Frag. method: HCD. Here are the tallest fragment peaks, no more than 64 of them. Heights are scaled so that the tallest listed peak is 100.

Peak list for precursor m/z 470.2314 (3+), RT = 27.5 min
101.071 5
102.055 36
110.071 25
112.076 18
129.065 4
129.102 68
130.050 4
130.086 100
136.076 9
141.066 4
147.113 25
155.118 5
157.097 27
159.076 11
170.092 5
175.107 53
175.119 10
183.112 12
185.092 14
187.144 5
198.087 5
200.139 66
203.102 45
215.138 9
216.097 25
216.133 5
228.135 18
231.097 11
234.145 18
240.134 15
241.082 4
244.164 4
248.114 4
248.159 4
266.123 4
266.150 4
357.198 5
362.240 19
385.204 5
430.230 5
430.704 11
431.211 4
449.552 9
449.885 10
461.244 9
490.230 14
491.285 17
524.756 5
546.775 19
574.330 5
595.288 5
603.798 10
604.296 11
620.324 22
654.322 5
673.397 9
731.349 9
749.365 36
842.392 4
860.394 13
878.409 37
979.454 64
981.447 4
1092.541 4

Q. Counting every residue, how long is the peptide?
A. Length: 12 residues.

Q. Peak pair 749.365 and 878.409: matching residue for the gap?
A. Difference 129.044, in line with glutamate (E) (residue mass 129.043).

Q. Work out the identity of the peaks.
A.
102.055 Imm-E
129.102 y1-H2O
130.086 y1-NH3
147.113 y1
175.107 a2
185.092 b2-H2O
187.144 internal LT-CO
198.087 internal TN-H2O
200.139 internal NL-CO
203.102 b2
215.138 internal LT
216.097 internal TN
216.133 y2-H2O
228.135 internal NL
231.097 internal TE
234.145 y2
362.240 y3
430.230 b4
430.704 y7-H2O++
490.230 y8++
491.285 y4
546.775 y9++
595.288 y10-NH3++
603.798 y10++
604.296 y10++ isotope
620.324 y5
654.322 y11++
731.349 y6-H2O
749.365 y6
860.394 y7-H2O
878.409 y7
979.454 y8
1092.541 y9

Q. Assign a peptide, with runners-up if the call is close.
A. TTNLTEEEEKSK 0.99

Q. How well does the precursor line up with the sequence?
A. The calculated m/z is 470.2316, so the error is -0.4 ppm.